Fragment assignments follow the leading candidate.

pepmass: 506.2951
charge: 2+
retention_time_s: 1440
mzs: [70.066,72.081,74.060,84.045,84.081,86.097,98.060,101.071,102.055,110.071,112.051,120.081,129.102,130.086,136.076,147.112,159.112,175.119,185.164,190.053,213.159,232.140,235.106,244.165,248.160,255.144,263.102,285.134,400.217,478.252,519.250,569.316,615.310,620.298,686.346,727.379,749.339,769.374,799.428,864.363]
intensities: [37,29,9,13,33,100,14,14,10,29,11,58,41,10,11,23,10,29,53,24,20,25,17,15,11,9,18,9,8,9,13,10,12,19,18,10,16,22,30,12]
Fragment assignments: y1 +K (147.112); y2 +T (248.160); y4 +TE (478.252); y5 +H (615.310); y6 +A (686.346); y7 +I (799.428); y7 2+ (400.217); b2 +VI (213.159); y1-H2O (129.102); y1-NH3 (130.086); a2 (185.164); immonium V (72.081); immonium T (74.060); immonium E-H2O (84.045); immonium K-NH3 (84.081); immonium L/I (86.097); immonium E (102.055); immonium H (110.071)
Matches: {"VIIAHTETK": "99%"}
Mods: none
Calculated monoisotopic mass: 1010.5760 Da
Precursor error: -0.4 ppm
Bonds covered: 6 of 8
From protein: Disco-interacting protein 2 homolog A (Dip2a, Q8BWT5)
Protein positions: 1322-1330
Species: Mus musculus
Measured neutral mass: 1010.576 Da
Probably co-isolated: FDETTADGR (2+, m/z 506.22): y1 (175.119); y2 (232.140); b2 (263.102); y5 (519.250); y6 (620.298); y7 (749.339); y8 (864.363)

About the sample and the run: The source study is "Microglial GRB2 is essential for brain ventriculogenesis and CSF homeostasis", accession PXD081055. This one is from Mus musculus. Experimental condition: material: whole brain; genotype: wild type (Grb2 fl/fl control). The digesting enzyme was trypsin. The instrument was Q Exactive Plus, and the fragmentation method was HCD.